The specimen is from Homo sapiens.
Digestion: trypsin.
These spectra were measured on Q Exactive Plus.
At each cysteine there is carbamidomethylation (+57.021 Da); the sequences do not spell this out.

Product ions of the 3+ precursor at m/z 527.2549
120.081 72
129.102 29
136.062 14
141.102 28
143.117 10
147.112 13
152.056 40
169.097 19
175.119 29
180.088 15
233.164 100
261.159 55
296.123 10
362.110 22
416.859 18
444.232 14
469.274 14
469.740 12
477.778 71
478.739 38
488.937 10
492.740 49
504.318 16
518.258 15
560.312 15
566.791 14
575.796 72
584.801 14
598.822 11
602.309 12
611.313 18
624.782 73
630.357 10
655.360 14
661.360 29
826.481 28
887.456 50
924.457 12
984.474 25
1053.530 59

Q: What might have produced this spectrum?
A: {"LFAPPS(+79.97)PETGEAKR": "99%"}

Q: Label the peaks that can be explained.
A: y1 at 175.119, y5 at 560.312, y6 at 661.360, y8 at 887.456, y8++ at 444.232, y11++ at 624.782, y11+++ at 416.859, b2 at 261.159, y9-H3PO4++ at 478.739, y10-H3PO4 at 1053.530, y11-H3PO4++ at 575.796, y12-H3PO4++ at 611.313, a2 at 233.164, int AP-CO at 141.102, int AP at 169.097, int PPS(+79.97) at 362.110, F immonium at 120.081